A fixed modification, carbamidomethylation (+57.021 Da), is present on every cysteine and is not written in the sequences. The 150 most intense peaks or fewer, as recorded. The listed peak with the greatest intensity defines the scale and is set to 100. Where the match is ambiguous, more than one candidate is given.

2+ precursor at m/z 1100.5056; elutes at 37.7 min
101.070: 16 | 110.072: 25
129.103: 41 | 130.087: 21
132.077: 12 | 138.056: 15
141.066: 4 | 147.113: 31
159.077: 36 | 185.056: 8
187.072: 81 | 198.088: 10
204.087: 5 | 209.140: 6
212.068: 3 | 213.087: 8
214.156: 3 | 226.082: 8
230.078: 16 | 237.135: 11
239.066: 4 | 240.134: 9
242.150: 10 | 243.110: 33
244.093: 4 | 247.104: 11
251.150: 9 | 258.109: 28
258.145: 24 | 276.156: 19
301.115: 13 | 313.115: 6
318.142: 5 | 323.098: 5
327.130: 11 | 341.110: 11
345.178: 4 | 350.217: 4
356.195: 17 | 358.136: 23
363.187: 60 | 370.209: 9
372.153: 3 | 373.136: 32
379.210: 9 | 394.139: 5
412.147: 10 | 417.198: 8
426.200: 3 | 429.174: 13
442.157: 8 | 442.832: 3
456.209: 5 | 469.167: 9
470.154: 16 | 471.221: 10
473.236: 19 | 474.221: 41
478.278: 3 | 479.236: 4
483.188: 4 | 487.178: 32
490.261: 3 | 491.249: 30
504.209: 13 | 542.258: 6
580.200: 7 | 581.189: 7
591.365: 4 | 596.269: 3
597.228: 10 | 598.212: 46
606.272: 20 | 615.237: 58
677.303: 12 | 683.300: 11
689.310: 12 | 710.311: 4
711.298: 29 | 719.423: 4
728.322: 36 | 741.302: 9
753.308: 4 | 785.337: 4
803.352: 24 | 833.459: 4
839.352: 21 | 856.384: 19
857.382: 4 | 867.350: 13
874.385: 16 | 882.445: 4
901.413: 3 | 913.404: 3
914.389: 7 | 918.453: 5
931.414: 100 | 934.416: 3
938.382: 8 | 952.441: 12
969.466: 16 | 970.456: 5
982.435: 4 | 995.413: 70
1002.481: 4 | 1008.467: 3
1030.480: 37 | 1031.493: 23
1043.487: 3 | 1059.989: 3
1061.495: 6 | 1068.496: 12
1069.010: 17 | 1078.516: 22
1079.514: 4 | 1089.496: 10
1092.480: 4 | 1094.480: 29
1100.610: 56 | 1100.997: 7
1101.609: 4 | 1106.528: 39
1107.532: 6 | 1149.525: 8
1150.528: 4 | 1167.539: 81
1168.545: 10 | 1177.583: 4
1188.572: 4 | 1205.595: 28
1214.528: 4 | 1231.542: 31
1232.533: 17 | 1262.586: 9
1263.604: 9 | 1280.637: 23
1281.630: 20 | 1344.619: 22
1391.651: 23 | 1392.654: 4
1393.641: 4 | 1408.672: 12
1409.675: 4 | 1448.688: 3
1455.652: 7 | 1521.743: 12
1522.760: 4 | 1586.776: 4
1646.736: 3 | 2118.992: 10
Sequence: DAADNQLQLHVGANM(ox)DQSEK
Est. probability: 99%
Close rivals: none close
Modifications: oxidation on M15 | Theoretical neutral mass: 2198.9862 Da | Backbone bonds with an ion: 18 of 19 | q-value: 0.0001 | From protein: Flagellin (HMPREF9195_00385, A0AA87NND2) | Position in protein: 143-162 | Residues the ladder does not order: D1-A2
Peak annotations:
| m/z | ion |
|---|---|
| 147.113 | y1 +K |
| 276.156 | y2 +E |
| 363.187 | y3 +S |
| 491.249 | y4 +Q |
| 606.272 | y5 +D |
| 753.308 | y6 +M(ox) |
| 867.350 | y7 +N |
| 938.382 | y8 +A |
| 995.413 | y9 +G |
| 1094.480 | y10 +V |
| 1231.542 | y11 +H |
| 1344.619 | y12 +L |
| 187.072 | b2 +DA |
| 258.109 | b3 +A |
| 373.136 | b4 +D |
| 487.178 | b5 +N |
| 615.237 | b6 +Q |
| 728.322 | b7 +L |
| 856.384 | b8 +Q |
| 969.466 | b9 +L |
| 1106.528 | b10 +H |
| 1205.595 | b11 +V |
| 129.103 | y1-H2O |
| 130.087 | y1-NH3 |
| 258.145 | y2-H2O |
| 345.178 | y3-H2O |
| 473.236 | y4-H2O |
| 474.221 | y4-NH3 |
| 689.310 | y6-CH4SO |
| 803.352 | y7-CH4SO |
| 931.414 | y9-CH4SO |
| 1030.480 | y10-CH4SO |
| 1167.539 | y11-CH4SO |
| 1455.652 | y13-NH3 |
| 469.167 | b5-H2O |
| 470.154 | b5-NH3 |
| 597.228 | b6-H2O |
| 598.212 | b6-NH3 |
| 710.311 | b7-H2O |
| 711.298 | b7-NH3 |
| 839.352 | b8-NH3 |
| 952.441 | b9-NH3 |
| 1089.496 | b10-NH3 |
| 1188.572 | b11-NH3 |
| 159.077 | a2 |
| 1068.496 | precursor-CH4SO²⁺ |
| 209.140 | int(HV-CO) |
| 214.156 | int(QL-CO) |
| 230.078 | int(DN) |
| 237.135 | int(HV) |
| 242.150 | int(QL) |
| 243.110 | int(NQ) |
| 244.093 | int(DQ) |
| 251.150 | int(LH) |
| 301.115 | int(ADN) |
| 350.217 | int(LHV) |
| 356.195 | int(NQL) |
| 358.136 | int(DNQ) |
| 370.209 | int(QLQ) |
| 372.153 | int(AADN) |
| 379.210 | int(QLH) |
| 429.174 | int(ADNQ) |
| 471.221 | int(DNQL) |
| 478.278 | int(QLHV) |
| 101.070 | immonium Q |
| 110.072 | immonium H |
| 857.382 | b8 13C |
| 1107.532 | b10 13C |
| 1168.545 | y11-CH4SO 13C |

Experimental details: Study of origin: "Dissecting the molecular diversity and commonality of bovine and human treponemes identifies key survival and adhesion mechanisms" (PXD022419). Sample details: organism: Treponema sp. T19; material: cell pellet. The digest was prepared with trypsin. Data were collected on Q Exactive.